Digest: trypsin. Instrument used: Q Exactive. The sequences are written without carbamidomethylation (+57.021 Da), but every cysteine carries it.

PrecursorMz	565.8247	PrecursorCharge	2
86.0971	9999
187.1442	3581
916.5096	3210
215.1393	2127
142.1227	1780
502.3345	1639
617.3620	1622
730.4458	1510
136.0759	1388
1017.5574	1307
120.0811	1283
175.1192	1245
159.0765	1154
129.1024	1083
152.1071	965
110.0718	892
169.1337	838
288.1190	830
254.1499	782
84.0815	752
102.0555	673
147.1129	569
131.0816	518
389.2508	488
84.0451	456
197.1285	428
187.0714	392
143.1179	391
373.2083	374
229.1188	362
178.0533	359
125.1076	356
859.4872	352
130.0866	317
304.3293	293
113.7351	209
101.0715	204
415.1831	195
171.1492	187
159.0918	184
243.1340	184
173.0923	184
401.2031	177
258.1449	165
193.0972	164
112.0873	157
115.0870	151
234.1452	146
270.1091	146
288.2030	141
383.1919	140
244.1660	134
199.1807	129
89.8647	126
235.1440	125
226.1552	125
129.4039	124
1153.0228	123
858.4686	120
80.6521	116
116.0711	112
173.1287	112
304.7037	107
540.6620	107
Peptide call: LTGEIDITIR
Confidence: 99%
Could also be: none in contention
Modifications: none; Calculated monoisotopic mass: 1129.6343 Da; Error: +0.5 ppm; Backbone bonds with an ion: 9 of 9; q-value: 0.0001; Precursor neutral mass: 1129.635 Da
Ion assignments: immonium E-H2O (84.0451); immonium L/I (86.0971); immonium E (102.0555); immonium R-NH3 (112.0873); int. TG-CO (131.0816); int. TG (159.0765); y1 (175.1192); int. GE (187.0714); a2 (187.1442); b2-H2O (197.1285); b2 (215.1393); int. ID (229.1188); int. EI (243.1340); a3 (244.1660); b3-H2O (254.1499); int. TGE-H2O (270.1091); int. TGE (288.1190); y2 (288.2030); a4 (373.2083); b4-H2O (383.1919); y3 (389.2508); b4 (401.2031); int. GEID (415.1831); y4 (502.3345); y5 (617.3620); y6 (730.4458); y7 (859.4872); y8 (916.5096); y9 (1017.5574)